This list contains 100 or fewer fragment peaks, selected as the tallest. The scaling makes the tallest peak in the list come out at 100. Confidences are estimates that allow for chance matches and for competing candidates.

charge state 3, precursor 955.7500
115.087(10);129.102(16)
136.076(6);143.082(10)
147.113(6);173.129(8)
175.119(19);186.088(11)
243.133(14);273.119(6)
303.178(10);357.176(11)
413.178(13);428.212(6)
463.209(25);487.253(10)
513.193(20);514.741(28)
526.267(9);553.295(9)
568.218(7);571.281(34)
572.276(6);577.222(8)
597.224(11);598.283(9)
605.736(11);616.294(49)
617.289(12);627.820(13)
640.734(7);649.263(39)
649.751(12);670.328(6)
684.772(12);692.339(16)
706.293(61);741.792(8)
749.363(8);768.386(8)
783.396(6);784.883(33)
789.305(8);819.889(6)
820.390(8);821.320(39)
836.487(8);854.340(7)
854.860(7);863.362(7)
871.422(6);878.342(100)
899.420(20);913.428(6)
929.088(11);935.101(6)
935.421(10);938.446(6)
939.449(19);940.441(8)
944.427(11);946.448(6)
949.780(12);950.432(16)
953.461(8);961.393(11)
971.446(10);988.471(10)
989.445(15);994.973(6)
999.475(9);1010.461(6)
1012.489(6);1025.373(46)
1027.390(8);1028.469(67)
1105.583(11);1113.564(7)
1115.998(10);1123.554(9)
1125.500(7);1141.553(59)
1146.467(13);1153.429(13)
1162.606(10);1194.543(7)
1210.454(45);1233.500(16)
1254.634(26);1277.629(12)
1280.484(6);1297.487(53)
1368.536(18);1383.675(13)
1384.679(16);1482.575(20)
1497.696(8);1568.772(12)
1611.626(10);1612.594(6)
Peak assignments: y1 at 175.119, y2 at 303.178, y3 at 463.209, y5 at 649.263, y6 at 706.293, y7 at 821.320, y8 at 878.342, y9 at 1025.373, y9++ at 513.193, y10 at 1153.429, y10++ at 577.222, y11 at 1210.454, y11++ at 605.736, y12 at 1297.487, y13 at 1368.536, y13++ at 684.772, y14 at 1482.575, y14++ at 741.792, y15 at 1611.626, y20++ at 1125.500, b2 at 143.082, b5 at 487.253, b6 at 616.294, b7++ at 357.176, b8 at 899.420, b9 at 1028.469, b9++ at 514.741, b10 at 1141.553, b10++ at 571.281, b11 at 1254.634, b11++ at 627.820, b12 at 1383.675, b12++ at 692.339, b13++ at 749.363, b14 at 1568.772, b14++ at 784.883, y10-H2O++ at 568.218, y11-CH4SO at 1146.467, y11-NH3++ at 597.224, y12-NH3 at 1280.484, y12-NH3++ at 640.734, y16-NH3++ at 854.340, b6-H2O at 598.283, b9-H2O at 1010.461, b10-H2O at 1123.554, b15-NH3++ at 819.889, a2 at 115.087, a10 at 1113.564, internal NA at 186.088, internal EI at 243.133, internal NAS at 273.119, internal LENA at 428.212, internal PWEI at 526.267, b15-NH3++ iso1 at 820.390, b12 iso1 at 1384.679
Best hit: AASEKEPWEILENASGQM(ox)GN(deam)GGEC(cam)QR - 0.99
Modified residues: oxidation on M18, deamidation on N20 and carbamidomethylation on C24
Elemental formula: C116H181N35O46S2
Calculated mass: 2864.2341 Da
Precursor error: -2.1 ppm
Share of listed intensity explained: 73%

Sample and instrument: The sample was prepared from Scophthalmus maximus. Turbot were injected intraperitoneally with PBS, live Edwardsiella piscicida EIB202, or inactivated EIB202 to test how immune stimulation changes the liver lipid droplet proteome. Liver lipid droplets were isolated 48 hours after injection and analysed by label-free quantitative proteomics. Recorded for this sample: material: liver lipid droplets; time: 48 hours post-injection; treatment: PBS injection (control). The protein sample was treated with trypsin for digestion. The mass spectrometer used was Q Exactive HF, with HCD as the fragmentation method.